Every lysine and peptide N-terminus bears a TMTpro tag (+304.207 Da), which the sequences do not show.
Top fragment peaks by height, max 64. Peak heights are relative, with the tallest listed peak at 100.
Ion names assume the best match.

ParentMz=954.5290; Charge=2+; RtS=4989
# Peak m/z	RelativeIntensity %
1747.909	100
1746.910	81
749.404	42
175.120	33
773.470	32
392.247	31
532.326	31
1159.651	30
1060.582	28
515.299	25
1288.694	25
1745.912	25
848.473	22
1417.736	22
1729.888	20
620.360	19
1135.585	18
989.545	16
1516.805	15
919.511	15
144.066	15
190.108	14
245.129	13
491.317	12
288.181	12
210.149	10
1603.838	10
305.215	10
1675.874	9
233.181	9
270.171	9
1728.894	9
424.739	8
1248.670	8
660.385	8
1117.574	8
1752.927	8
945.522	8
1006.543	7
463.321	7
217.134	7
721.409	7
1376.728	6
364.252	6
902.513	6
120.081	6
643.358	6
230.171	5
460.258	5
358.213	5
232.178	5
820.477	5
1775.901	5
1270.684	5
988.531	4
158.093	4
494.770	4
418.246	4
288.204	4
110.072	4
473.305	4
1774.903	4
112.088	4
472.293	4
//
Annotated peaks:
y1 +R 175.120
y2 +L 288.204
y4 +PF 532.326
y5 +Q 660.385
y6 +I 773.470
y7 +E 902.513
y8 +S 989.545
y9 +A 1060.582
y10 +V 1159.651
y11 +E 1288.694
y12 +E 1417.736
y13 +V 1516.805
b1 +S 392.247
b2 +V 491.317
b3 +E 620.360
b4 +E 749.404
b5 +V 848.473
b6 +A 919.511
b7 +S 1006.543
b8 +E 1135.585
b9 +I 1248.670
b10 +Q 1376.728
y1-NH3 158.093
y3-NH3 418.246
y4-NH3 515.299
y5-NH3 643.358
y11-H2O 1270.684
b2-H2O 473.305
b7-H2O 988.531
b8-H2O 1117.574
a1 364.252
a2 463.321
a4 721.409
a5 820.477
p-H2O^2 945.522
int PF-CO 217.134
int PF 245.129
int PFL 358.213
imm R-NH3 112.088
imm F 120.081
whole tag 305.215
Likeliest peptide: SVEEVASEIQPFLR, probability 99%
Molecular formula: C79[13C]7H139N19[15N]2O27; Theoretical neutral mass: 1907.0325 Da; Mass error: +5.7 ppm; Intensity explained: 60%; Backbone bonds with an ion: 12 of 13; Protein: Desmoplakin (Dsp, E9Q557); Protein's organism: Mus musculus; Precursor neutral mass: 1907.043 Da; Order taken from the database: P11-F12

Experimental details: Source species: Mus musculus. Liver fractions run on short gels, in-gel trypsin digestion, TMT 18-plex labelling, pooled, basic pH reverse-phase offline fractionation, nano C18 acidic LC-MS/MS (90 min) in data-dependent HCD mode. Sample details: run type: fraction series; material: liver; fraction: 40. The peptides come from proteins digested with trypsin. Tandem mass spectra were obtained on Orbitrap Exploris 480 by means of HCD fragmentation.